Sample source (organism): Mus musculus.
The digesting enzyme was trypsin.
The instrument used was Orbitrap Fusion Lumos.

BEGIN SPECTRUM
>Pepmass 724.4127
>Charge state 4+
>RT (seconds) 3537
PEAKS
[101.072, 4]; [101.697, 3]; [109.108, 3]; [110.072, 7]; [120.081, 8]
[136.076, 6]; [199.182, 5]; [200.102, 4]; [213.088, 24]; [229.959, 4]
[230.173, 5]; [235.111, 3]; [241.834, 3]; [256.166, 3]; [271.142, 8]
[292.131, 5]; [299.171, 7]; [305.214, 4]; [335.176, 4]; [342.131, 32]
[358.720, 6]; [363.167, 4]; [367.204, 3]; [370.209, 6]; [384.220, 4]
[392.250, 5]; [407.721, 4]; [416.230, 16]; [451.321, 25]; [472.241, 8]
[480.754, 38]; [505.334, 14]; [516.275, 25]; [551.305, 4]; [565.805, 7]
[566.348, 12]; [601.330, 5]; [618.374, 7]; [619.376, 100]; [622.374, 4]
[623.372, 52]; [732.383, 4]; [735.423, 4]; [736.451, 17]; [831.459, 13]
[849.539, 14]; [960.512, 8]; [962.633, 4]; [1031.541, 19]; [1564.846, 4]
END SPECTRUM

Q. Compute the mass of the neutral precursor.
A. Subtract 1.00728 from the m/z and multiply the result by 4: 2893.622 Da.

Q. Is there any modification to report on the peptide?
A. Yes (a TMTpro tag on the N-terminus and a TMTpro tag on K23).

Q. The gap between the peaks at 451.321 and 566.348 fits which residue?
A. A difference of 115.027 is observed; it matches aspartate (D), residue mass 115.027.

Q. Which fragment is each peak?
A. 619.376 -> b3, 623.372 -> y3, 342.131 -> int. PDE, 451.321 -> y1, 213.088 -> int. PD, 1031.541 -> b7, 736.451 -> y4, 849.539 -> y5, 505.334 -> b2, 831.459 -> b5, 566.348 -> y2, 960.512 -> b6, 271.142 -> int. QAA, 299.171 -> int. AVQ, 136.076 -> Imm-Y, 370.209 -> int. AAVQ, 292.131 -> int. AYG, 392.250 -> b1, 962.633 -> y6, 305.214 -> intact tag, 363.167 -> int. AYGA, 200.102 -> int. QA, 101.072 -> Imm-Q, 256.166 -> int. AAI, 235.111 -> int. AY

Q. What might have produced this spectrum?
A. [+304.2071]-SINPDEAVAYGAAVQAAILIGDK[+304.2071]
ID confidence: very strong, 99%

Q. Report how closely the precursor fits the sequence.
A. The deviation from the calculated m/z of 724.4084 is +5.9 ppm.

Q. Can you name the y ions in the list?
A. y1, y2, y3, y4, y5 and y6.

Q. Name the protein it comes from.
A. Heat shock-related 70 kDa protein 2 (Hspa2, P17156), residues 365 to 387; the same sequence is also encoded elsewhere (other genes: 1).